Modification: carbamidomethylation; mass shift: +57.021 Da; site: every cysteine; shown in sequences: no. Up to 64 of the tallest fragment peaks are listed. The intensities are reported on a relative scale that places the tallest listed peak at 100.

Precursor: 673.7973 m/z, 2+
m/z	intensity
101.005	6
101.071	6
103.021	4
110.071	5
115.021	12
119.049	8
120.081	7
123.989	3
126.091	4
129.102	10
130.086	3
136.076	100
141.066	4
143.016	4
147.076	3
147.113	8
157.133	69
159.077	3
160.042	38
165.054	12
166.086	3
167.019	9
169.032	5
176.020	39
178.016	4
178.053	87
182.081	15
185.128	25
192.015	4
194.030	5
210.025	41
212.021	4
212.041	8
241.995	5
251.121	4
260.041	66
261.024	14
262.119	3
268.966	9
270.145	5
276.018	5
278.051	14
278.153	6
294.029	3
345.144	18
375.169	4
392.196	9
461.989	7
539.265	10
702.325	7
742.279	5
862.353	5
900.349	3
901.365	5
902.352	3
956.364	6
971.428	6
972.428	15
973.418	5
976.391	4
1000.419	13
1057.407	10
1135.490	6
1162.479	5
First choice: AIADNCYFNMK, confident
Formula: C58H87N15O18S2
Theoretical neutral mass: 1345.5795 Da
Precursor error: +0.4 ppm
Explained intensity: 31%
Backbone bonds with an ion: 7 of 10
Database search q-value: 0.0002
Protein match: Unconventional myosin-VIIa (Myo7a, P97479)
Location: 136-146
Organism: Mus musculus
Order not fixed by the main ion series: A1-I2, A3-N5
Peak identities: y1 +K 147.113 | y2 +M 278.153 | y3 +N 392.196 | y4 +F 539.265 | y5 +Y 702.325 | y6 +C 862.353 | b2 +AI 185.128 | y1-18 129.102 | y1-17 130.086 | y3-17 375.169 | a2 157.133 | immonium F 120.081 | immonium Y 136.076

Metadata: Taxon: Mus musculus. The protease used was trypsin. Run on Q Exactive HF. Fragment m/z values are singly charged equivalents where a charge could be assigned, and as recorded otherwise.